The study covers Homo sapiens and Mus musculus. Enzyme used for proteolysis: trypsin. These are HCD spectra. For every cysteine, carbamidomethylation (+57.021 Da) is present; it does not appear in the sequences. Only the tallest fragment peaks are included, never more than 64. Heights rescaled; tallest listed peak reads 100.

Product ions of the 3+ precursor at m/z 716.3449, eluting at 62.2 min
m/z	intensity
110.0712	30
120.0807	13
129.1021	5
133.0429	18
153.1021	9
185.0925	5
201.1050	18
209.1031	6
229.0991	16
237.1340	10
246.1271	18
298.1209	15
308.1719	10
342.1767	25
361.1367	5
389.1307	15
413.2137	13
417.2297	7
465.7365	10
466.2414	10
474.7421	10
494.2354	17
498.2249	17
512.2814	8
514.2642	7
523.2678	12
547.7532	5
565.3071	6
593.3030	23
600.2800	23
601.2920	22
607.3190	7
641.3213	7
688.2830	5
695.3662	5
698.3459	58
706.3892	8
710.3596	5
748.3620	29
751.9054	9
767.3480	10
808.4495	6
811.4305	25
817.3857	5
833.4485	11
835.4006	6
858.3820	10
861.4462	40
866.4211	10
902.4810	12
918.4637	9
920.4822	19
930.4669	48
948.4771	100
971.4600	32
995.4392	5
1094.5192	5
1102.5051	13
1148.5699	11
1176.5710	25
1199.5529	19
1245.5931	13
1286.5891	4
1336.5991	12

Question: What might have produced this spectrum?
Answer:
* VERTDFLSPMCIGEVAHVS, very strong

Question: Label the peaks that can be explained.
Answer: 110.0712 is immonium H | 120.0807 is immonium F | 133.0429 is immonium C(cam) | 185.0925 is SP internal | 201.1050 is PM-CO internal | 209.1031 is AH internal | 229.0991 is PM internal | 237.1340 is HV internal | 308.1719 is VAH internal | 342.1767 is y3 | 389.1307 is PMC internal | 413.2137 is y4 | 465.7365 is b8-H2O^2+ | 466.2414 is b8-H2O^2+ 13C | 474.7421 is b8^2+ | 512.2814 is y5 | 514.2642 is b9-H2O^2+ | 523.2678 is b9^2+ | 600.2800 is y11^2+ | 601.2920 is b5 | 641.3213 is y6 | 688.2830 is PMCIGE internal | 698.3459 is y7 | 748.3620 is b6 | 811.4305 is y8 | 833.4485 is a7 | 861.4462 is b7 | 920.4822 is a8 | 930.4669 is b8-H2O | 948.4771 is b8 | 971.4600 is y9 | 1102.5051 is y10 | 1148.5699 is a10 | 1176.5710 is b10 | 1199.5529 is y11 | 1286.5891 is y12 | 1336.5991 is b11

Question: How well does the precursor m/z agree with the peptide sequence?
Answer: The m/z calculates to 716.3468, so the error is -2.7 ppm.

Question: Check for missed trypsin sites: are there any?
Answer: Yes; the enzyme missed 1, after R3.